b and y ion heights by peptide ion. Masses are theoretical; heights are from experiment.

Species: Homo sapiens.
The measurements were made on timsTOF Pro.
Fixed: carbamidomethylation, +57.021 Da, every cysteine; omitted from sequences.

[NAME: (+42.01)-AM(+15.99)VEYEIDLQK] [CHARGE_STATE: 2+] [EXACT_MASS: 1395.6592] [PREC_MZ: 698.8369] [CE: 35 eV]
261.090  88 = b2
360.159  71 = b3
388.255  100 = y3
489.201  39 = b4
503.282  93 = y4
616.366  38 = y5
652.265  32 = b5
745.409  29 = y6
781.307  64 = b6
908.472  84 = y7
1037.515  46 = y8
1136.583  36 = y9
$$$$

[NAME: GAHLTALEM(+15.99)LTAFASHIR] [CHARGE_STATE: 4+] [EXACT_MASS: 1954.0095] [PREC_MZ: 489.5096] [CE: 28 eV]
256.651  29 = y4 2+
266.125  62 = b3
288.203  33 = y2
365.703  28 = y6 2+
379.209  47 = b4
397.214  40 = b8 2+
401.222  45 = y7 2+
425.262  30 = y3
451.746  35 = y8 2+
480.257  36 = b5
508.288  22 = y9 2+
512.294  63 = y4
551.294  100 = b6
583.331  68 = y5
664.378  34 = b7
722.369  17 = b14 2+
730.399  61 = y6
793.420  17 = b8
801.437  29 = y7
902.484  30 = y8
1015.568  9 = y9
$$$$

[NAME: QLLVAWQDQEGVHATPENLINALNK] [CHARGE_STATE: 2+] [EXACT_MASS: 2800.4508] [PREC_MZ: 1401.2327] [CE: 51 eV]
355.234  64 = b3
374.240  37 = y3
454.302  51 = b4
525.340  71 = b5
672.404  45 = y6
711.419  48 = b6
785.488  12 = y7
954.504  40 = b8
1226.674  100 = y11
1297.711  43 = y12
1434.770  41 = y13
$$$$

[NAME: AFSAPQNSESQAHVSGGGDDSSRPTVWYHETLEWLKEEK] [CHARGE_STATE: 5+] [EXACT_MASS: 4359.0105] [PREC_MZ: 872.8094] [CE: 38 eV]
219.113  80 = b2
306.145  71 = b3
377.182  100 = b4
405.198  45 = y3
474.235  22 = b5
533.293  82 = y4
646.377  12 = y5
652.840  76 = y10 2+
678.302  46 = b13 2+
721.370  36 = y11 2+
803.368  21 = b8
832.456  39 = y6
914.398  9 = b19 2+
932.411  50 = b9
961.499  44 = y7
1074.583  41 = y8
1122.576  37 = y17 2+
1136.994  88 = b23 2+
1147.501  24 = b11
1304.673  39 = y10
1453.683  62 = y25 2+
1454.666  31 = b14
1503.217  35 = y26 2+
$$$$

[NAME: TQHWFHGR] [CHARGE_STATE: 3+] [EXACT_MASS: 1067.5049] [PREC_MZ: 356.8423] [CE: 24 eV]
232.140  53 = y2
367.172  52 = b3
369.199  59 = y3
420.207  100 = y6 2+
516.268  96 = y4
553.252  52 = b4
702.347  50 = y5
$$$$

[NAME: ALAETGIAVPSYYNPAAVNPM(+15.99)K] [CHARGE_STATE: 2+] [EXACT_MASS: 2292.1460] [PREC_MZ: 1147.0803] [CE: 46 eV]
385.208  25 = b4
391.201  16 = y3
486.256  17 = b5
505.244  34 = y4
543.277  37 = b6
604.312  16 = y5
656.361  55 = b7
675.349  15 = y6
727.398  35 = b8
826.467  100 = b9
843.439  23 = y8
923.520  6 = b10
957.482  14 = y9
1010.552  5 = b11
1120.546  14 = y10
1336.678  3 = b13
1370.641  2 = y12
1450.721  6 = b14
1467.694  24 = y13
1637.799  11 = y15
$$$$

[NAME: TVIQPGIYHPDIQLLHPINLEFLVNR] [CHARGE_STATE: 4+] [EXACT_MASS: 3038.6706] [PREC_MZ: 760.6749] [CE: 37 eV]
201.123  100 = b2
314.207  70 = b3
388.230  46 = y3
442.266  59 = b4
501.314  58 = y4
502.780  57 = y8 2+
539.319  54 = b5
607.848  53 = y10 2+
648.383  78 = y5
676.378  69 = y11 2+
732.920  57 = y12 2+
777.425  48 = y6
788.430  51 = b14 2+
789.462  24 = y13 2+
853.491  59 = y14 2+
872.488  57 = b8
890.509  77 = y7
1004.552  39 = y8
1016.073  48 = y17 2+
1075.591  67 = b19 2+
1084.602  43 = y18 2+
1117.636  59 = y9
1166.134  70 = y19 2+
1214.689  48 = y10
1299.713  87 = y22 2+
1462.769  78 = b13
$$$$

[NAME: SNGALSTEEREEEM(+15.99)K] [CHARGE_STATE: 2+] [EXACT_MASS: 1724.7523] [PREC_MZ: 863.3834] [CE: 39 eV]
259.104  100 = b3
423.191  86 = y3
443.225  76 = b5
530.257  82 = b6
552.233  15 = y4
837.377  45 = y6
1095.462  15 = y8
1174.533  83 = b11
1196.510  17 = y9
1283.542  83 = y10
1303.576  48 = b12
$$$$

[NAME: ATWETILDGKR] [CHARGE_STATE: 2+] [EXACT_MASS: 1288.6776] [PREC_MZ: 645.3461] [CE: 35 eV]
303.214  11 = y2
359.171  21 = b3
360.235  54 = y3
475.262  37 = y4
488.214  14 = b4
588.346  86 = y5
589.262  6 = b5
701.430  92 = y6
702.346  10 = b6
802.478  100 = y7
815.430  20 = b7
931.521  85 = y8
1117.600  21 = y9
$$$$

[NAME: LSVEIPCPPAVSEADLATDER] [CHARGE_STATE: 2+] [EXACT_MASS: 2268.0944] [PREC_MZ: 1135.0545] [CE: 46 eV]
300.192  59 = b3
304.162  31 = y2
429.234  64 = b4
520.236  49 = y4
542.318  100 = b5
591.273  42 = y5
639.371  50 = b6
704.357  23 = y6
799.402  26 = b7
819.384  44 = y7
890.421  29 = y8
1064.544  46 = b10
1106.496  47 = y10
1163.613  51 = b11
1250.645  40 = b12
1373.654  24 = y13
1470.707  38 = y14
$$$$

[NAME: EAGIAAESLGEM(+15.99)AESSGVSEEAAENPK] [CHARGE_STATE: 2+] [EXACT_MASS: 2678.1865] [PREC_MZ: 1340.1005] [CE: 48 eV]
244.166  84 = y2
358.208  72 = y3
371.193  100 = b4
442.230  70 = b5
487.251  61 = y4
513.267  27 = b6
558.288  84 = y5
629.325  90 = y6
642.309  46 = b7
729.341  47 = b8
758.368  55 = y7
842.425  53 = b9
887.411  36 = y8
974.443  81 = y9
1028.490  71 = b11
1073.511  28 = y10
1130.532  43 = y11
1175.525  10 = b12
1375.605  11 = b14
$$$$

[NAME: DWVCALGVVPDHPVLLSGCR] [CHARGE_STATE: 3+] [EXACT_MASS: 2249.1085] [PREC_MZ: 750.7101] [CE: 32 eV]
302.114  85 = b2
401.182  54 = b3
479.203  42 = y4
561.213  78 = b4
577.293  53 = y10 2+
592.287  46 = y5
625.819  100 = y11 2+
632.250  77 = b5
675.353  97 = y12 2+
723.845  52 = b13 2+
724.888  34 = y13 2+
745.334  40 = b6
753.398  72 = y14 2+
809.940  73 = y15 2+
901.424  63 = b8
901.492  48 = y8
925.474  59 = y17 2+
975.008  52 = y18 2+
1000.492  39 = b9
1250.631  54 = y11
$$$$

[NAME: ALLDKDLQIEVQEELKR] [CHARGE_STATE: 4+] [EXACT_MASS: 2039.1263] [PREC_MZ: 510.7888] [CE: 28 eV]
303.214  56 = y2
413.239  27 = b4
416.298  48 = y3
515.780  70 = y8 2+
545.341  21 = y4
572.322  26 = y9 2+
636.351  81 = y10 2+
656.361  20 = b6
674.383  100 = y5
769.445  23 = b7
802.442  62 = y6
897.504  24 = b8
901.510  51 = y7
1030.553  39 = y8
1271.695  45 = y10
$$$$

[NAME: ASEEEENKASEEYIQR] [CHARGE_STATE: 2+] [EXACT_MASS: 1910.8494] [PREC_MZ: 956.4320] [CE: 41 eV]
303.178  85 = y2
416.262  66 = y3
579.325  95 = y4
675.247  51 = b6
708.367  17 = y5
924.442  92 = y7
988.422  58 = b9
995.479  100 = y8
1123.574  18 = y9
1204.496  71 = b11
1609.686  60 = b14
$$$$